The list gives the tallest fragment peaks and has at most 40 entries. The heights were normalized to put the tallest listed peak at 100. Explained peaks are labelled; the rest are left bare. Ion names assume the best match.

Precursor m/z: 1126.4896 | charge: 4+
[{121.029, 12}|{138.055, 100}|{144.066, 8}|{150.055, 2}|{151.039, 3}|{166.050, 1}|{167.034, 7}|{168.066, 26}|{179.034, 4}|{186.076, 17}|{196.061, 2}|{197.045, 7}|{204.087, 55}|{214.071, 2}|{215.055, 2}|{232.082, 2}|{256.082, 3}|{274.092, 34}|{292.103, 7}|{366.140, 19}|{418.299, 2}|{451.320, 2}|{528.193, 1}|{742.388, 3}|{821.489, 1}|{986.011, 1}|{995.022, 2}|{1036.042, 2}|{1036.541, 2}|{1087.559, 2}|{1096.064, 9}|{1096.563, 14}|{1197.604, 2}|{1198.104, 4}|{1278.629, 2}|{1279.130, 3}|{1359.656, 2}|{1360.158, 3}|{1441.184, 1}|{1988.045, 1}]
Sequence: no reliable match

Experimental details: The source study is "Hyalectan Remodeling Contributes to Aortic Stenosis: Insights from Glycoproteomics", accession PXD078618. organism=Homo sapiens. Sample details: material: aortic valve leaflet; extract: guanidine HCl extract, glycopeptide enriched (HILIC-Z); multiplexed groups: control valve, noncalcified and calcified regions of diseased valve, pooled reference. The sample was digested using trypsin. Note that the data were acquired on Orbitrap Ascend with HCD fragmentation.